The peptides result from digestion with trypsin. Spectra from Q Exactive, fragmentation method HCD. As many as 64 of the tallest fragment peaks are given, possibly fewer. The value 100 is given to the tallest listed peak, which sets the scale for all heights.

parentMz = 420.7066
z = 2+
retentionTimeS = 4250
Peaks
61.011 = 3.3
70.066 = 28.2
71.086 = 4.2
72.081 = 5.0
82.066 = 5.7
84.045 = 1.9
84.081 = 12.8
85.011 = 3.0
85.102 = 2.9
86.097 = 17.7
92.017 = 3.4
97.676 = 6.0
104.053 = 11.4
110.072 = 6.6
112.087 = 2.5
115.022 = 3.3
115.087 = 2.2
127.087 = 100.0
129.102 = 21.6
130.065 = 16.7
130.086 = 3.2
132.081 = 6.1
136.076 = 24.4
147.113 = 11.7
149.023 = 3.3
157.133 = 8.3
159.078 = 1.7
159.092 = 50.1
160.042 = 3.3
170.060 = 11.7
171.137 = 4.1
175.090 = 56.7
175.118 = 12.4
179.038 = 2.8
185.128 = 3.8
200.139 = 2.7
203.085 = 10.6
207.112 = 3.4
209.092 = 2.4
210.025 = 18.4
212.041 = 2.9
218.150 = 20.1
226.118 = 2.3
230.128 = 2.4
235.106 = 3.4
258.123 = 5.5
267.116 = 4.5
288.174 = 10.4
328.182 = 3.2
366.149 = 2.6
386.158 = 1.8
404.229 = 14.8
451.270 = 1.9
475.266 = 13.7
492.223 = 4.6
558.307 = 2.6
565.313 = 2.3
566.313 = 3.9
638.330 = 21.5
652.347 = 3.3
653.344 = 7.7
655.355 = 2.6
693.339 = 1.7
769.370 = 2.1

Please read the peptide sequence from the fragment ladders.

Taking the precursor at m/z 420.7066 with its charge of 2+, we get a neutral mass of 839.399 Da.

y series | from C-terminus | start H2O + H+ (19.018):
y1 147.113: +128.095 = K
y2 218.150: +71.037 = A
y3 404.229: +186.079 = W
y4 475.266: +71.037 = A
y5 638.330: +163.064 = Y
y6 769.370: +131.040 = M
Taking the last y ion from MH+ leaves 71.04 = A

From the N-terminus, the b series, with one proton (1.007) as its origin:
b2 203.085: +202.078 = a gap that may be A + M, or D + S, or T + T (this step gives no order)
b3 366.149: +163.064 = Y

The peptide in the match is AMYAWAK, at 839.400 Da by calculation.

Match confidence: 99%
What each peak is: 147.113 is y1+ | 218.150 is y2+ | 404.229 is y3+ | 475.266 is y4+ | 638.330 is y5+ | 769.370 is y6+ | 203.085 is b2+ | 366.149 is b3+ | 129.102 is y1-H2O+ | 130.086 is y1-NH3+ | 200.139 is y2-H2O+ | 175.090 is a2+ | 492.223 is YAWA internal | 84.081 is immonium K-NH3 | 104.053 is immonium M | 136.076 is immonium Y | 159.092 is immonium W